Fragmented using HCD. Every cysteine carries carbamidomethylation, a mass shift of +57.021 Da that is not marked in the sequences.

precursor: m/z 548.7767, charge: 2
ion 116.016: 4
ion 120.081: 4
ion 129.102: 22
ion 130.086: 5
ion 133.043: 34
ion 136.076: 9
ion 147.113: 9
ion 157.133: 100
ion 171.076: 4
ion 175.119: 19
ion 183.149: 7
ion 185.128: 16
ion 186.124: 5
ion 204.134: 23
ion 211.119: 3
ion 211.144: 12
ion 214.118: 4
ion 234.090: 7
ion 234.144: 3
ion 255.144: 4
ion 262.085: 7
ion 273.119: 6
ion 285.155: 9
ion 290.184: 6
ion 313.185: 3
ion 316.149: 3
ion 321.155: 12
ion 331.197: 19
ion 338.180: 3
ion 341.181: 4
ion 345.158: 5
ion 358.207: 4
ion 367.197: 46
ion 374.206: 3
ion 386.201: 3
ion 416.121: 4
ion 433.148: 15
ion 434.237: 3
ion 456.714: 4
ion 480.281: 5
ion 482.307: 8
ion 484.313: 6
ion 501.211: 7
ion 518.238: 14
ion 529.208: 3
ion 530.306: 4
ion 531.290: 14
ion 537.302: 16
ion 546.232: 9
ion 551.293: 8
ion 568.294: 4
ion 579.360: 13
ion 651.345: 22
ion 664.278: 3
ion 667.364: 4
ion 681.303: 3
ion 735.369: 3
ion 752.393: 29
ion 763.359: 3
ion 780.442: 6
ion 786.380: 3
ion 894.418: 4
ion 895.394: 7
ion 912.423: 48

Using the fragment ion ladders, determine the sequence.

With a charge of 2+, the precursor at m/z 548.7767 amounts to 1095.539 Da as a neutral molecule.

Beginning at water plus a proton (19.018), read the y ions from the C-terminus:
y1 147.113: +128.095 = K
y2 204.134: +57.021 = G
y3 367.197: +163.063 = Y
y4 480.281: +113.084 = L/I
y5 537.302: +57.021 = G
y6 651.345: +114.043 = N
y7 752.393: +101.048 = T
y8 912.423: +160.030 = C(+57.02)
From the last y ion to the intact peptide (MH+): 184.12 = maybe A + L/I; order not shown

b ladder, starting at 1.007 for a proton, read from the N-terminus:
b2 185.128: +184.121 = maybe A + L/I; order not shown
b3 345.158: +160.030 = C(+57.02)

Putting the steps together: (184.121 Da)CTNGLYGK. This is not a full sequence. Read L as L or I.

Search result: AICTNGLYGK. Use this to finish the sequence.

Gap 184.121 -> AI (184.121)
Calculated mass 1095.538 Da; observed 1095.539 Da.

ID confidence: 99%
Fragment matches: y1-18 at 129.102; y1-17 at 130.086; imm C(cam) at 133.043; imm Y at 136.076; y1 at 147.113; a2 at 157.133; b2 at 185.128; y2-18 at 186.124; y2 at 204.134; int CT-28 at 234.090; int CT at 262.085; int TNG at 273.119; int NGL at 285.155; b3 at 345.158; y3 at 367.197; int TNGL at 386.201; int CTNG at 433.148; y8(2+) at 456.714; y4 at 480.281; y5 at 537.302; y6 at 651.345; y7-17 at 735.369; y7 at 752.393; y8-18 at 894.418; y8-17 at 895.394; y8 at 912.423